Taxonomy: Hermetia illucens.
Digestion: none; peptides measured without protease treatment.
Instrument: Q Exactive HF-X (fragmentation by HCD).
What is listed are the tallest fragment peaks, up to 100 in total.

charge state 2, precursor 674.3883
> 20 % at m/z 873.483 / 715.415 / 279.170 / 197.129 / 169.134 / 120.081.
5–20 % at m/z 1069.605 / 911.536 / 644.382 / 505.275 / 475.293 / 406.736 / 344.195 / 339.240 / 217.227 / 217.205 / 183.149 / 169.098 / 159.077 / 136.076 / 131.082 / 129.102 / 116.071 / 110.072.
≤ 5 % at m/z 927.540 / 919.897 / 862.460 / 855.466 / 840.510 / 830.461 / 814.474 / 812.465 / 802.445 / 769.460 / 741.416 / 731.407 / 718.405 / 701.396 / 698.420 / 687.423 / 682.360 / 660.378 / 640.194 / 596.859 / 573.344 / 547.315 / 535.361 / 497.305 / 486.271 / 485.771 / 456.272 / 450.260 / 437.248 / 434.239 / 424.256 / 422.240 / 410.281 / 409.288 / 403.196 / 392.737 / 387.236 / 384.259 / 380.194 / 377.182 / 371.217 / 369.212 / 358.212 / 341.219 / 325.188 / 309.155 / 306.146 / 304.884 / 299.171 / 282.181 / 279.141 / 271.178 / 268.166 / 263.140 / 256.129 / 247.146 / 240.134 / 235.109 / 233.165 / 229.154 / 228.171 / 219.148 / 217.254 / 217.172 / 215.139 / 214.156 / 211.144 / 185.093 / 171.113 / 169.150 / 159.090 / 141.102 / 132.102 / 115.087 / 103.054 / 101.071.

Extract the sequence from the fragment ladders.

Precursor m/z = 674.3883, charge = 2+, neutral mass = 1346.762 Da.

y ladder, read from the C-terminal end, beginning with water plus a proton (19.018):
y1 132.102: +113.084 = L/I
y2 279.170: +147.068 = F
y4 475.293: +196.123 = tentatively P + V, order unknown
From the end of the y ladder to the whole peptide (MH+): 872.48 = a gap of unknown composition

b ions: N-terminus first, starting mass one proton (1.007):
b2 159.077: +158.070 = tentatively A + S, or G + T, order unknown
b3 256.129: +97.052 = P
b4 369.212: +113.083 = L/I
b5 497.305: +128.093 = K
b6 660.378: +163.073 = Y
b7 731.407: +71.029 = A
b8 802.445: +71.038 = A
b9 873.483: +71.038 = A
b11 1069.605: +196.122 = tentatively P + V, order unknown
Going from the last b ion to the whole peptide (MH+ minus water): 260.15 = tentatively F + L/I, order unknown

So far the sequence reads [gap 158.070]PLKYAAA[gap 196.122]FL, with masses in place of the unread parts. L is written for L/I.

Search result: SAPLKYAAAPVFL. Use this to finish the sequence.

SA accounts for the 158.070 gap (calc. 158.069).
PV accounts for the 196.122 gap (calc. 196.121).
Peptide mass: 1346.760 Da (calculated).

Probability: 0.99
Annotated peaks:
y1 +L: 132.102
y2 +F: 279.170
y4 +PV: 475.293
b2 +SA: 159.077
b3 +P: 256.129
b4 +L: 369.212
b5 +K: 497.305
b6 +Y: 660.378
b7 +A: 731.407
b8 +A: 802.445
b9 +A: 873.483
b9++: 437.248
b10++ +P: 485.771
b11 +V: 1069.605
b9-H2O: 855.466
a2: 131.082
a4: 341.219
internal AP-CO: 141.102
internal AP: 169.098
internal PV-CO: 169.134
internal PL-CO: 183.149
internal PV: 197.129
internal PL: 211.144
internal VF-CO: 219.148
internal YA: 235.109
internal AAP: 240.134
internal VF: 247.146
internal APV: 268.166
internal APL: 282.181
internal YAA: 306.146
internal PLK: 339.240
internal PVF: 344.195
internal YAAA: 377.182
internal KYAA: 434.239
imm. F: 120.081
imm. Y: 136.076